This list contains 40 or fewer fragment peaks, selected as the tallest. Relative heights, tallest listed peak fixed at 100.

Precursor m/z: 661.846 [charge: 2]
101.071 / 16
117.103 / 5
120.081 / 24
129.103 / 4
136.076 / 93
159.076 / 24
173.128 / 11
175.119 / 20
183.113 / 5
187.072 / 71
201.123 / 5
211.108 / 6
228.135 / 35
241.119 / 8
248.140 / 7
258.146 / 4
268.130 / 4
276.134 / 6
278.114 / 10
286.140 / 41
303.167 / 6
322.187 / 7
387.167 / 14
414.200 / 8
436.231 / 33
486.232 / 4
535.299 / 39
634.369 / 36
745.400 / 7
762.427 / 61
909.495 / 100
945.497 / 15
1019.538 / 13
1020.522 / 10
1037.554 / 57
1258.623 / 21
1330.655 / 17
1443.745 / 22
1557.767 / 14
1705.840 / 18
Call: DAVQFQVVNFR
P(correct): 99%
Elemental formula: C60H91N17O17 | Calculated monoisotopic mass: 1321.6779 Da | Explained intensity: 68% | Backbone bonds with an ion: 9 of 10 | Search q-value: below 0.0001 | Protein: tRNA (guanine-N(1)-)-methyltransferase (trmD, O31741) | Location: 29-39 | Protein's organism: Bacillus subtilis
Matched peaks:
101.071 / 16 [immonium Q]
117.103 / 5 [unknown]
120.081 / 24 [immonium F]
129.103 / 4 [unknown]
136.076 / 93 [unknown]
159.076 / 24 [a2]
173.128 / 11 [unknown]
175.119 / 20 [y1]
183.113 / 5 [unknown]
187.072 / 71 [b2]
201.123 / 5 [unknown]
211.108 / 6 [unknown]
228.135 / 35 [VQ internal]
241.119 / 8 [unknown]
248.140 / 7 [QF-CO internal]
258.146 / 4 [a3]
268.130 / 4 [b3-H2O]
276.134 / 6 [QF internal]
278.114 / 10 [unknown]
286.140 / 41 [b3]
303.167 / 6 [unknown]
322.187 / 7 [y2]
387.167 / 14 [unknown]
414.200 / 8 [b4]
436.231 / 33 [y3]
486.232 / 4 [unknown]
535.299 / 39 [y4]
634.369 / 36 [y5]
745.400 / 7 [y6-NH3]
762.427 / 61 [y6]
909.495 / 100 [y7]
945.497 / 15 [unknown]
1019.538 / 13 [unknown]
1020.522 / 10 [y8-NH3]
1037.554 / 57 [y8]
1258.623 / 21 [unknown]
1330.655 / 17 [unknown]
1443.745 / 22 [unknown]
1557.767 / 14 [unknown]
1705.840 / 18 [unknown]

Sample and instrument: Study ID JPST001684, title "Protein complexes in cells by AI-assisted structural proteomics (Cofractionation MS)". This sample is of Bacillus subtilis subsp. subtilis str. 168 origin. Proteins were cut into peptides with trypsin. MS used: Q Exactive.